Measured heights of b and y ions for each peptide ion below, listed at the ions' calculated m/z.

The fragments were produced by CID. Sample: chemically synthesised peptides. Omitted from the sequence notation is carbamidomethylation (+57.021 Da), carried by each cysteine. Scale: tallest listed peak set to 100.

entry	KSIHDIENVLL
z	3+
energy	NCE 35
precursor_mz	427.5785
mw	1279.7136
peak,mz,rel. int. (%),Ion
1,132.102,9,y(1)
2,165.113,1,b(3)++
3,216.134,1,b(2)
4,233.642,1,b(4)++
5,245.186,5,y(2)
6,291.156,1,b(5)++
7,329.218,1,b(3)
8,344.254,1,y(3)
9,347.698,1,b(6)++
10,412.219,1,b(7)++
11,458.297,1,y(4)
12,466.277,1,b(4)
13,469.241,2,b(8)++
14,518.775,100,b(9)++
15,533.301,1,y(9)++
16,581.304,1,b(5)
17,587.340,1,y(5)
18,694.388,1,b(6)
19,700.424,1,y(6)
20,815.451,1,y(7)
21,823.431,1,b(7)
22,937.474,1,b(8)
23,1036.542,1,b(9)
//

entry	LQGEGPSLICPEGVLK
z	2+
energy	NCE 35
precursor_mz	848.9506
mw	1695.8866
peak,mz,rel. int. (%),Ion
1,242.150,3,b(2)
2,260.197,4,y(2)
3,299.171,3,b(3)
4,359.265,1,y(3)
5,416.287,8,y(4)
6,428.214,11,b(4)
7,458.252,1,y(8)++
8,485.235,4,b(5)
9,545.329,3,y(5)
10,558.310,2,y(10)++
11,582.288,1,b(6)
12,606.836,7,y(11)++
13,635.347,9,y(12)++
14,642.382,46,y(6)
15,669.320,6,b(7)
16,728.379,68,y(14)++
17,782.404,17,b(8)
18,792.409,25,y(15)++
19,802.413,100,y(7)
20,895.488,25,b(9)
21,915.497,61,y(8)
22,1028.581,19,y(9)
23,1055.519,19,b(10)
24,1115.613,6,y(10)
25,1152.572,2,b(11)
26,1212.666,44,y(11)
27,1269.687,57,y(12)
28,1281.614,8,b(12)
29,1338.636,2,b(13)
30,1398.730,6,y(13)
31,1437.704,13,b(14)
32,1455.751,31,y(14)
33,1550.788,11,b(15)
34,1583.810,1,y(15)
//

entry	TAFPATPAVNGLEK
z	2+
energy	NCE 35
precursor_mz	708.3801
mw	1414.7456
peak,mz,rel. int. (%),Ion
1,276.155,1,y(2)
2,320.160,8,b(3)
3,365.708,1,y(7)++
4,389.239,1,y(3)
5,414.235,1,y(8)++
6,417.213,2,b(4)
7,446.261,1,y(4)
8,464.759,2,y(9)++
9,488.250,2,b(5)
10,500.277,1,y(10)++
11,548.803,100,y(11)++
12,560.304,3,y(5)
13,589.298,14,b(6)
14,622.338,84,y(12)++
15,657.856,1,y(13)++
16,659.372,1,y(6)
17,686.351,1,b(7)
18,730.409,1,y(7)
19,757.388,1,b(8)
20,827.462,37,y(8)
21,856.456,2,b(9)
22,928.510,10,y(9)
23,970.499,1,b(10)
24,999.547,4,y(10)
25,1027.521,1,b(11)
26,1096.600,43,y(11)
27,1140.605,1,b(12)
28,1243.668,1,y(12)
29,1269.647,1,b(13)
30,1314.705,1,y(13)
//

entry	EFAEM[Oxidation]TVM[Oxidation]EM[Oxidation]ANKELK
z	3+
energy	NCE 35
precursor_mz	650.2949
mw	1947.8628
peak,mz,rel. int. (%),Ion
1,195.123,1,y(3)++
2,259.171,4,y(4)++
3,260.197,7,y(2)
4,277.118,4,b(2)
5,316.192,1,y(5)++
6,348.155,6,b(3)
7,389.239,1,y(3)
8,425.229,2,y(7)++
9,477.198,1,b(4)
10,489.750,3,y(8)++
11,517.334,1,y(4)
12,563.268,23,y(9)++
13,612.802,13,y(10)++
14,631.377,7,y(5)
15,663.326,71,y(11)++
16,702.414,3,y(6)
17,725.281,2,b(6)
18,736.843,100,y(12)++
19,780.823,2,b(13)++
20,801.365,56,y(13)++
21,824.349,2,b(7)
22,836.883,50,y(14)++
23,845.344,7,b(14)++
24,849.450,1,y(7)
25,901.886,4,b(15)++
26,910.417,1,y(15)++
27,971.385,1,b(8)
28,978.492,1,y(8)
29,1100.427,1,b(9)
30,1125.528,1,y(9)
31,1247.463,1,b(10)
//

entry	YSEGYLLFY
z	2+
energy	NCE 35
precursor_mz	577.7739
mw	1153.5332
peak,mz,rel. int. (%),Ion
1,182.081,14,y(1)
2,251.103,1,b(2)
3,329.150,40,y(2)
4,380.145,2,b(3)
5,437.167,3,b(4)
6,442.234,31,y(3)
7,555.318,100,y(4)
8,600.230,66,b(5)
9,713.314,33,b(6)
10,718.381,2,y(5)
11,775.403,3,y(6)
12,826.398,43,b(7)
13,904.445,1,y(7)
14,973.467,47,b(8)
15,991.477,1,y(8)
//

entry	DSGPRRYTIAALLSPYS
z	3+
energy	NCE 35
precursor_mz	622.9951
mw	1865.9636
peak,mz,rel. int. (%),Ion
1,203.066,1,b(2)
2,257.124,1,b(5)++
3,260.088,1,b(3)
4,269.113,1,y(2)
5,335.175,1,b(6)++
6,357.140,1,b(4)
7,366.166,15,y(3)
8,416.707,1,b(7)++
9,453.198,9,y(4)
10,467.230,1,b(8)++
11,513.242,1,b(5)
12,523.773,1,b(9)++
13,559.291,2,b(10)++
14,566.282,3,y(5)
15,594.810,10,b(11)++
16,651.352,5,b(12)++
17,669.343,1,b(6)
18,679.366,1,y(6)
19,707.894,36,b(13)++
20,751.410,100,b(14)++
21,799.936,1,b(15)++
22,804.449,1,y(14)++
23,821.440,1,y(8)
24,832.960,5,y(15)++
25,876.476,1,y(16)++
26,881.468,27,b(16)++
27,933.454,1,b(8)
28,934.524,1,y(9)
29,1035.572,1,y(10)
30,1046.538,1,b(9)
31,1117.575,1,b(10)
32,1188.612,1,b(11)
33,1198.635,1,y(11)
34,1501.812,1,b(14)
//

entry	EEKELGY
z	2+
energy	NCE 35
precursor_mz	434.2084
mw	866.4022
peak,mz,rel. int. (%),Ion
1,182.081,64,y(1)
2,239.103,100,y(2)
3,259.092,1,b(2)
4,315.161,1,b(5)++
5,352.187,16,y(3)
6,387.187,1,b(3)
7,481.229,2,y(4)
8,516.230,1,b(4)
9,609.324,12,y(5)
10,629.314,2,b(5)
11,686.336,2,b(6)
12,738.367,1,y(6)
//

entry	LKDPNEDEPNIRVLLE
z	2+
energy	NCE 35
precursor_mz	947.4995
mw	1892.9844
peak,mz,rel. int. (%),Ion
1,357.213,16,b(3)
2,374.229,1,y(3)
3,454.266,2,b(4)
4,471.214,1,b(8)++
5,473.297,1,y(4)
6,477.293,1,y(8)++
7,568.309,5,b(5)
8,629.398,20,y(5)
9,633.304,1,b(11)++
10,697.352,15,b(6)
11,711.355,8,b(12)++
12,720.870,1,y(12)++
13,742.482,7,y(6)
14,760.889,14,b(13)++
15,769.396,47,y(13)++
16,812.378,38,b(7)
17,817.431,41,b(14)++
18,826.910,9,y(14)++
19,856.525,10,y(7)
20,873.973,100,b(15)++
21,890.957,20,y(15)++
22,941.421,1,b(8)
23,953.578,62,y(8)
24,1038.474,1,b(9)
25,1082.620,67,y(9)
26,1152.517,4,b(10)
27,1197.647,31,y(10)
28,1265.601,13,b(11)
29,1326.690,10,y(11)
30,1421.702,3,b(12)
31,1440.733,5,y(12)
32,1520.770,5,b(13)
33,1537.786,80,y(13)
34,1633.854,1,b(14)
35,1652.813,27,y(14)
//

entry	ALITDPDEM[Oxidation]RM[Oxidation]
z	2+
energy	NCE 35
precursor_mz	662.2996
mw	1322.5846
peak,mz,rel. int. (%),Ion
1,185.128,1,b(2)
2,298.213,14,b(3)
3,322.154,2,y(2)
4,357.133,1,y(5)++
5,399.260,14,b(4)
6,405.660,11,y(6)++
7,463.173,4,y(7)++
8,469.190,6,y(3)
9,513.697,9,y(8)++
10,514.287,38,b(5)
11,570.239,66,y(9)++
12,579.777,2,b(10)++
13,598.232,5,y(4)
14,611.340,1,b(6)
15,626.781,2,y(10)++
16,713.259,2,y(5)
17,726.367,1,b(7)
18,810.312,100,y(6)
19,855.409,3,b(8)
20,925.339,37,y(7)
21,1002.445,2,b(9)
22,1026.387,43,y(8)
23,1139.471,5,y(9)
24,1158.546,3,b(10)
//

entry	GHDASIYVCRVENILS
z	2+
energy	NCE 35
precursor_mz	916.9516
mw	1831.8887
peak,mz,rel. int. (%),Ion
1,310.115,1,b(3)
2,332.218,1,y(3)
3,381.152,1,b(4)
4,422.203,1,b(8)++
5,446.261,1,y(4)
6,468.184,1,b(5)
7,502.219,1,b(9)++
8,545.290,1,y(9)++
9,575.304,1,y(5)
10,580.269,1,b(10)++
11,581.268,3,b(6)
12,629.803,1,b(11)++
13,674.372,1,y(6)
14,683.363,1,y(11)++
15,694.325,3,b(12)++
16,744.331,4,b(7)
17,751.346,19,b(13)++
18,762.398,1,y(13)++
19,807.888,83,b(14)++
20,830.473,3,y(7)
21,843.400,6,b(8)
22,864.430,100,b(15)++
23,888.441,5,y(15)++
24,990.504,5,y(8)
25,1003.430,1,b(9)
26,1089.572,4,y(9)
27,1159.531,2,b(10)
28,1252.635,8,y(10)
29,1258.600,4,b(11)
30,1365.719,2,y(11)
31,1387.642,4,b(12)
32,1452.752,2,y(12)
33,1501.685,1,b(13)
34,1523.789,1,y(13)
35,1614.769,1,b(14)
36,1638.816,2,y(14)
//